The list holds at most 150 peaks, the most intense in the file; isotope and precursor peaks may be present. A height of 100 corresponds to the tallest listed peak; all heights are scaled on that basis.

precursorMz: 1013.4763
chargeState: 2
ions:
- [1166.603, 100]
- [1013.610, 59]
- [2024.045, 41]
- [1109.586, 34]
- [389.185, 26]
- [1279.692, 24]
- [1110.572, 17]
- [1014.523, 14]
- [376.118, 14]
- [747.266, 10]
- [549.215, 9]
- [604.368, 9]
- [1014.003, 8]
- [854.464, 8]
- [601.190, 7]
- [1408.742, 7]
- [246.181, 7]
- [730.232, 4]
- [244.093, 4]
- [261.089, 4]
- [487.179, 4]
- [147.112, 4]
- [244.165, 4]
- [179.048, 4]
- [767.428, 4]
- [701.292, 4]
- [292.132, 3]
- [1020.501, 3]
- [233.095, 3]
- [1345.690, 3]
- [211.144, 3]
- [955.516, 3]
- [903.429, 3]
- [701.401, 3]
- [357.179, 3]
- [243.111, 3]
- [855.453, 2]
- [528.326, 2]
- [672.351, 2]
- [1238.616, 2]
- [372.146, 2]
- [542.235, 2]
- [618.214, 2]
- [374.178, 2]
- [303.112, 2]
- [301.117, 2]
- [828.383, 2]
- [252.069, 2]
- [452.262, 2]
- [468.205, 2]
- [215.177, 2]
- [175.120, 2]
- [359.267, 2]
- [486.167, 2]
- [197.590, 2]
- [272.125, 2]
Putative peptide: MEDAGNELGPGTSYGSTLVK (99%)
PTMs: none | Formula: C85H136N22O33S | Monoisotopic mass: 2024.9361 Da | Error: +1.0 ppm | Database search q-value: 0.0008 | Neutral mass: 2024.938 Da | Peptide ends: one end was not made by the enzyme | Order taken from the database: M1-E2, A4-N6, P10-G11, G15-T17
Peak identities:
mz,ion
147.112,y1 +K
246.181,y2 +V
359.267,y3 +L
604.368,y6 +GST
767.428,y7 +Y
854.464,y8 +S
955.516,y9 +T
1109.586,y11 +PG
1166.603,y12 +G
1279.692,y13 +L
1408.742,y14 +E
261.089,b2 +ME
376.118,b3 +D
618.214,b6 +AGN
747.266,b7 +E
486.167,b5-H2O
601.190,b6-NH3
730.232,b7-NH3
233.095,a2
243.111,internal AGN
244.093,internal NE
301.117,internal GNE
357.179,internal NEL

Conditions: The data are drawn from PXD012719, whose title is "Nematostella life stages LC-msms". Sample source (organism): Nematostella vectensis. Cleavage enzyme: trypsin. Instrument used: Q Exactive. Charge deconvolution was applied to those fragments whose charge was readable.